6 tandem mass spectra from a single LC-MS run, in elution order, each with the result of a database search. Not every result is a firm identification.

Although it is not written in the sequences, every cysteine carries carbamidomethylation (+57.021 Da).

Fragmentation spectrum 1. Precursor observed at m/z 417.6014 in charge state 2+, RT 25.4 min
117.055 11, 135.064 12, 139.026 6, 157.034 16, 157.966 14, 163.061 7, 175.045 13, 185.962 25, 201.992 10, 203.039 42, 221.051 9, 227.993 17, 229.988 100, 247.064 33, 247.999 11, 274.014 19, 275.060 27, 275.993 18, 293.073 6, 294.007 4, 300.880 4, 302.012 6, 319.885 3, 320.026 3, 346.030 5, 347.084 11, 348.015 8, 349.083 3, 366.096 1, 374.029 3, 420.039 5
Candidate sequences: no peptide assigned
Measured neutral mass: 833.188 Da

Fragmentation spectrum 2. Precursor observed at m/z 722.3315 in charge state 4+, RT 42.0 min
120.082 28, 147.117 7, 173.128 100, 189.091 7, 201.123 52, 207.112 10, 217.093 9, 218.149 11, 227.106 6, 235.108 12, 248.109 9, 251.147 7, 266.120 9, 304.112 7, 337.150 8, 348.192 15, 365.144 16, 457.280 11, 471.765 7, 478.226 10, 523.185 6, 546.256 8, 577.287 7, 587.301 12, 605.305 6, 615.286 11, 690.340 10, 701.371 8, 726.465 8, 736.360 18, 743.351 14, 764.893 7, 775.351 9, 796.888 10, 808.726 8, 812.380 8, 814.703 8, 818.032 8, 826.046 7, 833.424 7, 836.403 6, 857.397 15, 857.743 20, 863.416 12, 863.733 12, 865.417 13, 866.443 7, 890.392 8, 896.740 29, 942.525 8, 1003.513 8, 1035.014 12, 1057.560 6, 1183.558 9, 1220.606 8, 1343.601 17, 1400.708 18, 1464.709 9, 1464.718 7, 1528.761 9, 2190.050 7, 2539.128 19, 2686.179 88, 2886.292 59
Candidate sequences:
* TVFSESS(+79.97)PELHGAPM(+15.99)YDSERIPAAAK | 0.70
* TVFSES(+79.97)SPELHGAPM(+15.99)YDSERIPAAAK | 0.15
* TVFS(+79.97)ESSPELHGAPM(+15.99)YDSERIPAAAK | 0.15
The peaks do not settle the modification site.
Measured neutral mass: 2885.297 Da
Peak assignments, assuming the first: imm(F) = 120.08; a2 = 173.13; b2 = 201.12; int FS-CO = 207.11; y2 = 218.15; int FS = 235.11; int SES = 304.11; b3 = 348.19; y5 = 457.28; y9^2 = 471.77; int PM(+15.99)YD = 523.19; b5-H2O = 546.26; y16^3 = 577.29; int PELHGA = 605.31; y19^3 = 690.34; y7 = 726.47; y15-CH4SO^2 = 764.89; y15^2 = 796.89; y22^3 = 818.03; y16-CH4SO^2 = 833.42; y16^2 = 865.42; b24^3 = 890.39; y9 = 942.53; y19^2 = 1035.01; y10 = 1057.56; y11 = 1220.61; y24^2 = 1343.60; y13-CH4SO = 1400.71; y13 = 1464.72; y23 = 2539.13; y24 = 2686.18; prec = 2886.29

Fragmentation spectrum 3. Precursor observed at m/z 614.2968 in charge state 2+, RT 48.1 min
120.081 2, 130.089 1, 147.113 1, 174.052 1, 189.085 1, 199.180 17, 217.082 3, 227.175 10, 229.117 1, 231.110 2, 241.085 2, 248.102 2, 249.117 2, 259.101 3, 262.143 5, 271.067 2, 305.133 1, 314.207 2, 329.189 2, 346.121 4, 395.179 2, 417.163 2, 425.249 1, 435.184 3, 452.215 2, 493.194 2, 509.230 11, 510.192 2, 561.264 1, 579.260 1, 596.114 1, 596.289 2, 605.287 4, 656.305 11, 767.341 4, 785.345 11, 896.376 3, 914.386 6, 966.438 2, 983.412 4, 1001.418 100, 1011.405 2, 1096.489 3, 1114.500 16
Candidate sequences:
* LLSEETS(+79.97)LQK | 0.75
* LLSEET(+79.97)SLQK | 0.15
The peaks do not settle the modification site.
Measured neutral mass: 1226.579 Da
Peak assignments, assuming the first: y1-NH3 = 130.09; y1 = 147.11; int SE-CO = 189.09; a2 = 199.18; int SE = 217.08; b2 = 227.18; b3 = 314.21; int SEE = 346.12; int TS(+79.97)LQ = 510.19; prec-H2O^2 = 605.29; y5 = 656.31; y6 = 785.35; y7-H2O = 896.38; y7 = 914.39; y8-H2O = 983.41; y8 = 1001.42; y9-H2O = 1096.49; y9 = 1114.50

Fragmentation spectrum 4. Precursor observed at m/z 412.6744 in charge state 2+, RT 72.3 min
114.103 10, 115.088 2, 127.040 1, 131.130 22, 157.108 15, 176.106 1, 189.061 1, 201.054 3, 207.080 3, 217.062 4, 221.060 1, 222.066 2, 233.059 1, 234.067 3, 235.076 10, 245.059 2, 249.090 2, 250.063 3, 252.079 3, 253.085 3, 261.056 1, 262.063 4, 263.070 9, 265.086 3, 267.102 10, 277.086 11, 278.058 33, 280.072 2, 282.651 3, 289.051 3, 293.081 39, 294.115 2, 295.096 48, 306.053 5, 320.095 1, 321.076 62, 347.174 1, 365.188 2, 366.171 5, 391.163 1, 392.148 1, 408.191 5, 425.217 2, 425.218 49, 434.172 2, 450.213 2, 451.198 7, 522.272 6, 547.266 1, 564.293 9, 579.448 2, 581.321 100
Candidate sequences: unknown
Measured neutral mass: 823.334 Da

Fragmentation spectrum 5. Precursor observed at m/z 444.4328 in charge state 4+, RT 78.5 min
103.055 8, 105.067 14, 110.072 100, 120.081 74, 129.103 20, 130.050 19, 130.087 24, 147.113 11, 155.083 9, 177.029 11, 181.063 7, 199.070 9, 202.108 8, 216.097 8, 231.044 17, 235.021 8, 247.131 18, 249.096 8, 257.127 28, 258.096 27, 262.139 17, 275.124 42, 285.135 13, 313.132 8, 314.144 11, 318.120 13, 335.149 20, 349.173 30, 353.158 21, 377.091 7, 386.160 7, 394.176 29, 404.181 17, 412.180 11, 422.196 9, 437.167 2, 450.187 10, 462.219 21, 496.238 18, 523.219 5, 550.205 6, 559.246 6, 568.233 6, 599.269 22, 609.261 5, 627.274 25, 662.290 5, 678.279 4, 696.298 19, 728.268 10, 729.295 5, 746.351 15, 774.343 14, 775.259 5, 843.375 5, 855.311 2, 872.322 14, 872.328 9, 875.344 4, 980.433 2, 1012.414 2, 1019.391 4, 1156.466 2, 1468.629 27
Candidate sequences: no reliable match
Measured neutral mass: 1773.702 Da

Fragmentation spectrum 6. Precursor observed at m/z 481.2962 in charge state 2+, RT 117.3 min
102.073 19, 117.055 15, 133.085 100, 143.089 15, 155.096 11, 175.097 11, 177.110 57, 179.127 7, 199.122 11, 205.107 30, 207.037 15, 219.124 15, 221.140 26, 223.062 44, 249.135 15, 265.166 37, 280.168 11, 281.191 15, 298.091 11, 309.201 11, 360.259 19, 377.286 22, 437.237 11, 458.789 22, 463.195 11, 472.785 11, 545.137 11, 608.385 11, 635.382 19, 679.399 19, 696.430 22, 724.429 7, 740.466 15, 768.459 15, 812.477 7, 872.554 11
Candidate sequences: unknown
Measured neutral mass: 960.578 Da

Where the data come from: Embryos from imbibed half-grains were extracted in 8 M urea, digested with Lys-C and trypsin, and SDB-XC desalted. Phosphopeptides were enriched by HAMMOC titania tips and analysed by LC-MS/MS on a TripleTOF 5600. Recorded for this sample: organism: Hordeum vulgare; strain: Golden Promise; material: embryo; extract: phosphopeptide enrichment (HAMMOC, titania). Digest: trypsin. Tandem mass spectra were obtained on TripleTOF 5600.